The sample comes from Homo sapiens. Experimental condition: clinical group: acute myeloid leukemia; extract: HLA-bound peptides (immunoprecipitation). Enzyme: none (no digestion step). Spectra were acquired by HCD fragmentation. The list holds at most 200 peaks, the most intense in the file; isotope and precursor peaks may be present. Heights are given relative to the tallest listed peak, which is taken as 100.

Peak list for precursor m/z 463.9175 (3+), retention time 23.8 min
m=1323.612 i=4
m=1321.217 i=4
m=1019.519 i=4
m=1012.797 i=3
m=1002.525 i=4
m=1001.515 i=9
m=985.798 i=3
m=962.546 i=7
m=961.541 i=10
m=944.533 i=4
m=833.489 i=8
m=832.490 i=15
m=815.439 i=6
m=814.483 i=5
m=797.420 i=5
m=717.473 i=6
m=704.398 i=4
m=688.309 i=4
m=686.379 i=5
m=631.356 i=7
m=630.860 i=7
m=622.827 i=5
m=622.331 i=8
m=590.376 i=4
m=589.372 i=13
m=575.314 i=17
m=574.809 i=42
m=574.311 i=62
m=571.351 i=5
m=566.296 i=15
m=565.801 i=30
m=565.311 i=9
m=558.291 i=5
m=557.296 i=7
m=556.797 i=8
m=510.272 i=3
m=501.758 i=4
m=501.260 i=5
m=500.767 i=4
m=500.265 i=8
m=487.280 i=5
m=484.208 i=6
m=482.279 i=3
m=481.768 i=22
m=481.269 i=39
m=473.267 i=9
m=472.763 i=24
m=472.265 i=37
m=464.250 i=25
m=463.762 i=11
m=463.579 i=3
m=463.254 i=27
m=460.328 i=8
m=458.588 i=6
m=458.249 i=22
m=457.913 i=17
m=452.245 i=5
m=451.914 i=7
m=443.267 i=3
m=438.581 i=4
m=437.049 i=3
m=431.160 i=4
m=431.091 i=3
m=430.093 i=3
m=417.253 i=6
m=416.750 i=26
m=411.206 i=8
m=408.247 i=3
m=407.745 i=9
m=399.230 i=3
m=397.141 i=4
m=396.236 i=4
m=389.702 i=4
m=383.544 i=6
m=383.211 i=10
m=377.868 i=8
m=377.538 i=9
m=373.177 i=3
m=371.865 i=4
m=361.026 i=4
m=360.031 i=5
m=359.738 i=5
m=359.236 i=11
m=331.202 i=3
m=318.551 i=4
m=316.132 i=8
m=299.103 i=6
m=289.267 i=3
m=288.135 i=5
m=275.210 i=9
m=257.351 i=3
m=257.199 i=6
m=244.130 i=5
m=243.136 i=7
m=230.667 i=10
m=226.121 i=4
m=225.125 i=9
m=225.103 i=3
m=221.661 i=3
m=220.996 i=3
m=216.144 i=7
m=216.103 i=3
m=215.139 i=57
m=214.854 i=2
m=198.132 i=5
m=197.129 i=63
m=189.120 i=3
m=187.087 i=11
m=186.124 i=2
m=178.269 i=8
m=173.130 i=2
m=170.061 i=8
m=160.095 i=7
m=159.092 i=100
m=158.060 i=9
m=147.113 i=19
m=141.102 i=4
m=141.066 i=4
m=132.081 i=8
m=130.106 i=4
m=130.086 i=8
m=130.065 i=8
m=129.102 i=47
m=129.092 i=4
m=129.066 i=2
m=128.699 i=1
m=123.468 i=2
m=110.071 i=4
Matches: {"ELWEDKEGKKK": "99%"}
Modifications: none
Chemical formula: C62H100N16O20
Mass error: +0.5 ppm
Matched intensity: 64%
Observed mass: 1388.731 Da
Stretches of unproven order: G8-K9
Ions assigned: y1 147.113; y2 275.210; y4 460.328; y4²⁺ 230.667; y5 589.372; y6 717.473; y6²⁺ 359.236; y7 832.490; y7²⁺ 416.750; y8 961.541; y8²⁺ 481.269; y9²⁺ 574.311; y9³⁺ 383.211; y10²⁺ 630.860; b2 243.136; b10²⁺ 622.331; y1-H2O 129.102; y1-NH3 130.086; y2-H2O 257.199; y5-H2O 571.351; y7-H2O 814.483; y7-H2O²⁺ 407.745; y8-H2O²⁺ 472.265; y9-H2O²⁺ 565.311; y9-NH3²⁺ 565.801; b2-H2O 225.125; b3-H2O 411.206; a2 215.139; parent-H2O³⁺ 457.913; parent-NH3³⁺ 458.249; int(GK) 186.124; int(DK) 244.130; int(WE-CO) 288.135; int(WE) 316.132; int(EDK) 373.177; int(WED) 431.160; int(KEGK) 443.267; imm. W 159.092; y1-H2O+i 130.106; imm. W+i 160.095; a2+i 216.144; y6²⁺+i 359.738; y9³⁺+i 383.544; y7-H2O²⁺+i 408.247; y7²⁺+i 417.253; parent-NH3³⁺+i 458.588; y8-H2O²⁺+i 472.763; y8-H2O²⁺+2i 473.267; y8²⁺+i 481.768; y9²⁺+i 574.809; y9²⁺+2i 575.314; y5+i 590.376; y7+i 833.489; y8+i 962.546